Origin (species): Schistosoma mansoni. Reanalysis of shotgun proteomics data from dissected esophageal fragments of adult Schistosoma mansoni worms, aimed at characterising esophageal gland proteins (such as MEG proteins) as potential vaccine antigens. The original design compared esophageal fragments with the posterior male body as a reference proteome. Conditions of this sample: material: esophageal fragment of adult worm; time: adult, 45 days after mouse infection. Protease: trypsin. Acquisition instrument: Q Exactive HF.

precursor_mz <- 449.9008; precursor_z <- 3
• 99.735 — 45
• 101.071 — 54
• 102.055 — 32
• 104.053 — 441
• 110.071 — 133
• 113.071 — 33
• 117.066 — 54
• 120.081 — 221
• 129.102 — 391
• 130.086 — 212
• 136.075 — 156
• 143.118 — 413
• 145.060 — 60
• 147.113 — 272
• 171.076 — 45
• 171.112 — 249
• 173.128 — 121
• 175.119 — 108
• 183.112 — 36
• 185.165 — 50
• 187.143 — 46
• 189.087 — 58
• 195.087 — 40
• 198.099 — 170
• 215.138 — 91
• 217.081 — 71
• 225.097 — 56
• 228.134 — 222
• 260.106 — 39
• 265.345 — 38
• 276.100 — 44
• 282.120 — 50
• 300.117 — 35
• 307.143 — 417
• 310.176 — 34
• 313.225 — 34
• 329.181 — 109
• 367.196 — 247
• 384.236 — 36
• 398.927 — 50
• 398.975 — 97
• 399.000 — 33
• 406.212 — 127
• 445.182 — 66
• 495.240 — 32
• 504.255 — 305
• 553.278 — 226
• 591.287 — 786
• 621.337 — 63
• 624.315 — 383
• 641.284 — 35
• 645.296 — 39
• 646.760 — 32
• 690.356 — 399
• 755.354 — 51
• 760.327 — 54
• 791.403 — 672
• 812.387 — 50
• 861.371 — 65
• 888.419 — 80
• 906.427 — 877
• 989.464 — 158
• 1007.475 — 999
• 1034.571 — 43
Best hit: IGGLTDTVSHGYK (99%)
Error: -1.8 ppm
Intensity explained: 68%
Neutral mass: 1346.681 Da
Order not fixed by the main ion series: I1-G2
Ion assignments:
• 99.735 — 45 (?)
• 101.071 — 54 (?)
• 102.055 — 32 (?)
• 104.053 — 441 (?)
• 110.071 — 133 (immonium H)
• 113.071 — 33 (?)
• 117.066 — 54 (?)
• 120.081 — 221 (?)
• 129.102 — 391 (y(1)-18)
• 130.086 — 212 (y(1)-17)
• 136.075 — 156 (immonium Y)
• 143.118 — 413 (a(2))
• 145.060 — 60 (?)
• 147.113 — 272 (y(1))
• 171.076 — 45 (?)
• 171.112 — 249 (b(2))
• 173.128 — 121 (?)
• 175.119 — 108 (?)
• 183.112 — 36 (?)
• 185.165 — 50 (?)
• 187.143 — 46 (internal LT-28)
• 189.087 — 58 (internal TD-28)
• 195.087 — 40 (internal HG)
• 198.099 — 170 (?)
• 215.138 — 91 (internal LT)
• 217.081 — 71 (internal TD)
• 225.097 — 56 (internal SH)
• 228.134 — 222 (b(3))
• 260.106 — 39 (?)
• 265.345 — 38 (?)
• 276.100 — 44 (?)
• 282.120 — 50 (internal SHG)
• 300.117 — 35 (?)
• 307.143 — 417 (?)
• 310.176 — 34 (y(2))
• 313.225 — 34 (?)
• 329.181 — 109 (internal GGLT)
• 367.196 — 247 (y(3))
• 384.236 — 36 (?)
• 398.927 — 50 (?)
• 398.975 — 97 (?)
• 399.000 — 33 (?)
• 406.212 — 127 (?)
• 445.182 — 66 (internal SHGY)
• 495.240 — 32 (y(9)-18^2+)
• 504.255 — 305 (y(4))
• 553.278 — 226 (?)
• 591.287 — 786 (y(5))
• 621.337 — 63 (?)
• 624.315 — 383 (?)
• 641.284 — 35 (?)
• 645.296 — 39 (?)
• 646.760 — 32 (?)
• 690.356 — 399 (y(6))
• 755.354 — 51 (?)
• 760.327 — 54 (?)
• 791.403 — 672 (y(7))
• 812.387 — 50 (?)
• 861.371 — 65 (?)
• 888.419 — 80 (y(8)-18)
• 906.427 — 877 (y(8))
• 989.464 — 158 (y(9)-18)
• 1007.475 — 999 (y(9))
• 1034.571 — 43 (?)
Likely interfering peptide: SGMAFVC(cam)K, 2+, precursor 450.21. Ions: b(2) 145.060, b(3) 276.100, y(2) 307.143, y(3) 406.212, y(4) 553.278, y(5) 624.315, y(6) 755.354